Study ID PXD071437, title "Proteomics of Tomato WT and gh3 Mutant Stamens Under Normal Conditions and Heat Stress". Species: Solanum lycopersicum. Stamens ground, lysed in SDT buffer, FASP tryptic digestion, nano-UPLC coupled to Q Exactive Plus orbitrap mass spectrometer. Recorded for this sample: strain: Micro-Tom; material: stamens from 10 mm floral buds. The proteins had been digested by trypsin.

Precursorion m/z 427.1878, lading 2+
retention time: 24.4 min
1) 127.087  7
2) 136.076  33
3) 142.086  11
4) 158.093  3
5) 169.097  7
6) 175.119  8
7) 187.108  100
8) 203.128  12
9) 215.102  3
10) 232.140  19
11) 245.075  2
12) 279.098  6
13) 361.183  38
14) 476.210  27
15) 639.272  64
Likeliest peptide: DVYDEGR (confidence 0.99)
Modifications: none | Calculated monoisotopic mass: 852.3614 Da | Precursor error: -0.4 ppm | Intensity explained: 89% | Cleavages seen: 5 of 6 | Protein's organism: Solanum lycopersicum | Residues whose order the peaks leave open: D1-V2
Fragment annotation:
1) 127.087  7 <none>
2) 136.076  33 <imm. Y>
3) 142.086  11 <none>
4) 158.093  3 <y1-17>
5) 169.097  7 <none>
6) 175.119  8 <y1>
7) 187.108  100 <a2>
8) 203.128  12 <none>
9) 215.102  3 <b2>
10) 232.140  19 <y2>
11) 245.075  2 <internal-DE>
12) 279.098  6 <internal-YD>
13) 361.183  38 <y3>
14) 476.210  27 <y4>
15) 639.272  64 <y5>